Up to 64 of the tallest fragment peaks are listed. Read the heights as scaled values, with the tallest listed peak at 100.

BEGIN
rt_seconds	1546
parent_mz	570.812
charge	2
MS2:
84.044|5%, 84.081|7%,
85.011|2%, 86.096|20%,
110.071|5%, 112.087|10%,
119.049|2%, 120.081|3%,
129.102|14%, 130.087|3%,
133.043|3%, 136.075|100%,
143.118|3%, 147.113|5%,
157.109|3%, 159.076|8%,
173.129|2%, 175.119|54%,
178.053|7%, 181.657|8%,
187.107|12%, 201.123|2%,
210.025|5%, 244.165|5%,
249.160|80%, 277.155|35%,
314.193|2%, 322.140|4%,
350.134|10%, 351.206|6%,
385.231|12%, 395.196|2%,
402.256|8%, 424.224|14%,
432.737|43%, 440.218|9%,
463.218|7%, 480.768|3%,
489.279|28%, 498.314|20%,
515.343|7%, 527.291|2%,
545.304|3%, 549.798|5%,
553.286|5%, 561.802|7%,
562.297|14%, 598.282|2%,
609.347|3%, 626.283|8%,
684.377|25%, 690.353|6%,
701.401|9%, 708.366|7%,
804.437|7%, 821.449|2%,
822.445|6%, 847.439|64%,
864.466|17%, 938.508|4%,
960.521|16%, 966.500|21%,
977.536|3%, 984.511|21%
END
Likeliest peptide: YLYE[Carbamidomethyl]IARR
How sure: fairly high, 90%
Modifications: carbamidomethylation on E4
Chemical formula: C52H81N15O14
Monoisotopic mass: 1139.6087 Da
Matched intensity: 79%
Order not fixed by the main ion series: A6-R7
Peak labels: 136.075 [imm. Y]; 249.160 [a2]; 847.439 [y6-17]; 175.119 [y1]; 432.737 [y6^2]; 277.155 [b2]; 489.279 [y7^2]; 684.377 [y5-17]; 966.500 [b7]; 498.314 [y4-17]; 86.096 [imm. L/I]; 864.466 [y6]; 960.521 [y7-17]; 424.224 [y6-17^2]; 562.297 [p-17^2]; 385.231 [y3-17]; 112.087 [imm. R-17]; 350.134 [int(YE[Carbamidomethyl])]; 701.401 [y5]; 440.218 [b3]; 626.283 [b4]; 402.256 [y3]; 515.343 [y4]; 561.802 [p-18^2]; 463.218 [int(LYE[Carbamidomethyl])]; 351.206 [y5^2]; 322.140 [int(YE[Carbamidomethyl]-28)]; 938.508 [a7]; 480.768 [y7-17^2]; 157.109 [y1-18]; 314.193 [y2-17]; 598.282 [a4]; 527.291 [int(E[Carbamidomethyl]IAR)]

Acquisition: The sample analysed here came from Mus musculus. Conditions of this sample: material: keratinocytes; genotype: Cre-inducible TurboID-MAP3K1 transgenic. Digestion enzyme: trypsin. Instrument: Orbitrap Eclipse; fragmentation: HCD.